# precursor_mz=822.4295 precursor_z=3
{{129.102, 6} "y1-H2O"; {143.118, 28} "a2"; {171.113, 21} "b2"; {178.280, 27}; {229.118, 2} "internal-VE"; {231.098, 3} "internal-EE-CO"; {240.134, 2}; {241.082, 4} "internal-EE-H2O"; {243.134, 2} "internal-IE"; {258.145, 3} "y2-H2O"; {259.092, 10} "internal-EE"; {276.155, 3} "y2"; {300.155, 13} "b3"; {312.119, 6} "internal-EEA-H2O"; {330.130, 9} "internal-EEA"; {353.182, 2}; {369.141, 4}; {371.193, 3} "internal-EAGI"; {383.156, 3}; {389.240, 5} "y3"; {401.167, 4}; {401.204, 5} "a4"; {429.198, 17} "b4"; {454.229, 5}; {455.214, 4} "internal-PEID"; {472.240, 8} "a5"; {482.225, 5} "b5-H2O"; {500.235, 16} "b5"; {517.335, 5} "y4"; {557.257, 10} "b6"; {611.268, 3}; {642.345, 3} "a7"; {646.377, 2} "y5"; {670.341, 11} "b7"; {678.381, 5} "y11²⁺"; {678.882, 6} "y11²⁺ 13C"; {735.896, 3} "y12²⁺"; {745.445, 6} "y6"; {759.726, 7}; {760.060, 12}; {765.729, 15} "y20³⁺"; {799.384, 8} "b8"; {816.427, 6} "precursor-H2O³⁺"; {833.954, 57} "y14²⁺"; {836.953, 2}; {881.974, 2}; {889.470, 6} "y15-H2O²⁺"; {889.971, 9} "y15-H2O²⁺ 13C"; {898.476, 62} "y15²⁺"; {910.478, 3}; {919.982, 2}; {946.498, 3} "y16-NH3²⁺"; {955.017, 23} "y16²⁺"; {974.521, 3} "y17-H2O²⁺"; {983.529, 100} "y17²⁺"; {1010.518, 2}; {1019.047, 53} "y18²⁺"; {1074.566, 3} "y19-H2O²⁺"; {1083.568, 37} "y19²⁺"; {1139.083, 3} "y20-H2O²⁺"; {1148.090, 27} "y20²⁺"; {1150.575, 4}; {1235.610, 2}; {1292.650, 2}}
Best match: AVEEAGIEPVDRPEIDVEKIEK
P(correct): 0.99
Molecular formula: C107H177N27O39 | Error: -1.2 ppm | Protein: Trigger factor (tig, P80698) | Location: 79-100 | Precursor neutral mass: 2464.267 Da | Residues the ladder does not order: A1-V2, P9-V10, R12-D16, E21-K22

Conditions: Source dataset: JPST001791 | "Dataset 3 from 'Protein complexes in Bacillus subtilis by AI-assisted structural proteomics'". Organism of origin: Bacillus subtilis subsp. subtilis str. 168. Sample conditions: strain: 168; material: cells, soluble proteome; treatment: in-cell crosslinking with DSSO; extract: crosslinked peptides enriched by cation exchange and size exclusion chromatography. Protein digestion was performed with trypsin. The mass spectrometer used for acquisition was Orbitrap Fusion Lumos.